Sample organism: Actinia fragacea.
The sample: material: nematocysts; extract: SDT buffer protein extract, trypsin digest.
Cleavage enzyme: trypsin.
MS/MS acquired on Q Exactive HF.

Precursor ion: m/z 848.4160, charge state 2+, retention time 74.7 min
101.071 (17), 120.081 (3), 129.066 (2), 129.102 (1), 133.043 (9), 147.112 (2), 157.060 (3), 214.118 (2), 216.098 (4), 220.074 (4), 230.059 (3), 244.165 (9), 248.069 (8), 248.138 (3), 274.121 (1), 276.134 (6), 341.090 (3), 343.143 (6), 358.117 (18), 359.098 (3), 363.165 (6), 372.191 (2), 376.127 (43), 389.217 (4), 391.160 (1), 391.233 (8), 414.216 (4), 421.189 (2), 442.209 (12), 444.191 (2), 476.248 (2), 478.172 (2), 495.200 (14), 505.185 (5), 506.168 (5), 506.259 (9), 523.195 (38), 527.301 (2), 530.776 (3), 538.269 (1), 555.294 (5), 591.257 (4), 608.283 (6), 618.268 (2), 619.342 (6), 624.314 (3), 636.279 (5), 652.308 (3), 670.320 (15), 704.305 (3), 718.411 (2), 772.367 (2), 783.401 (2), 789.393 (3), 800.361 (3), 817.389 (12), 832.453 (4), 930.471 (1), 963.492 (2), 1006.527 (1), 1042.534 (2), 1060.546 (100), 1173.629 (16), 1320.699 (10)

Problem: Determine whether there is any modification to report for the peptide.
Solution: Yes. Mods: carbamidomethylation on C1.

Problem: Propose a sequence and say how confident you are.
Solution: C[Carbamidomethyl]SQFIPMNVIDFPK (99%)

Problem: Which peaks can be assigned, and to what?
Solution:
immonium Q	101.07
immonium F	120.08
y1-H2O	129.10
a1	133.04
y1	147.11
NV internal	214.12
SQ internal	216.10
a2	220.07
b2-H2O	230.06
y2	244.17
b2	248.07
QF-CO internal	248.14
QF internal	276.13
PMN internal	343.14
b3-H2O	358.12
b3-NH3	359.10
SQF internal	363.17
b3	376.13
QFI internal	389.22
y3	391.23
PMNV internal	442.21
SQFI internal	476.25
a4	495.20
b4-H2O	505.19
b4-NH3	506.17
y4	506.26
b4	523.20
y9++	530.78
PMNVI internal	555.29
a5	608.28
b5-H2O	618.27
y5	619.34
b5	636.28
PMNVID internal	670.32
y6	718.41
y7	832.45
y8	963.49
y9-H2O	1042.53
y9	1060.55
y10	1173.63
y11	1320.70